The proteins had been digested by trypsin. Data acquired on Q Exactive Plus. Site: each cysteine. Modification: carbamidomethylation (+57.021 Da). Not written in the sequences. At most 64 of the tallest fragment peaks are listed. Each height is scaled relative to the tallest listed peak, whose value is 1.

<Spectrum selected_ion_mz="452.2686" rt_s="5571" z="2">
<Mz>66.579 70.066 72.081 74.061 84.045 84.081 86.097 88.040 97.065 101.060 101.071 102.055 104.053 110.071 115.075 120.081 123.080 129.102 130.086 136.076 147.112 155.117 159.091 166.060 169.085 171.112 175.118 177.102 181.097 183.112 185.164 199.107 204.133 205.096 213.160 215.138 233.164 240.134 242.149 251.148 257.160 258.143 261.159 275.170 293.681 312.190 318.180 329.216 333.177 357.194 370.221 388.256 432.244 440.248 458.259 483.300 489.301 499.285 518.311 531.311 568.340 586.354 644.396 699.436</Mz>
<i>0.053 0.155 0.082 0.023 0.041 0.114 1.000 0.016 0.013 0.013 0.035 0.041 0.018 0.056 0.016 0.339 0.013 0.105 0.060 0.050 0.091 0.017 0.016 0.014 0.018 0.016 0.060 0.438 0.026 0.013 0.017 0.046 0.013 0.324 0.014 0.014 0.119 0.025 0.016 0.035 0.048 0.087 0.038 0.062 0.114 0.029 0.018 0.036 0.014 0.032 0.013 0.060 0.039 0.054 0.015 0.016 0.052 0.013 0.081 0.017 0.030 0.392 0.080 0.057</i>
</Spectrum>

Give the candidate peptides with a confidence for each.
GFLPTLQK (0.99)

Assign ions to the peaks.
86.097: imm. L/I | 177.102: a2 | 586.354: y5 | 120.081: imm. F | 205.096: b2 | 70.066: imm. P | 233.164: FL-CO internal | 84.081: imm. K-NH3 | 293.681: y5++ | 129.102: y1-H2O | 147.112: y1 | 258.143: y2-NH3 | 275.170: y2 | 130.086: y1-NH3 | 388.256: y3 | 699.436: y6 | 440.248: PTLQ internal | 489.301: y4 | 257.160: y2-H2O | 199.107: PT internal | 84.045: imm. Q-NH3 | 261.159: FL internal | 101.071: imm. Q | 568.340: y5-H2O | 312.190: LPT internal | 181.097: PT-H2O internal | 74.061: imm. T | 318.180: b3 | 242.149: LQ internal | 171.112: PT-CO internal | 215.138: TL internal

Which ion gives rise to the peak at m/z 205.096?
m/z 205.096 corresponds to b2, i.e. the first 2 residues (GF), charge 1+.

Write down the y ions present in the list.
y1, y2, y3, y4, y5 and y6.

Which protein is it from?
Peroxisomal acyl-coenzyme A oxidase 2 (Acox2, Q9QXD1), residues 304 to 311.

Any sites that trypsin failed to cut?
None were missed.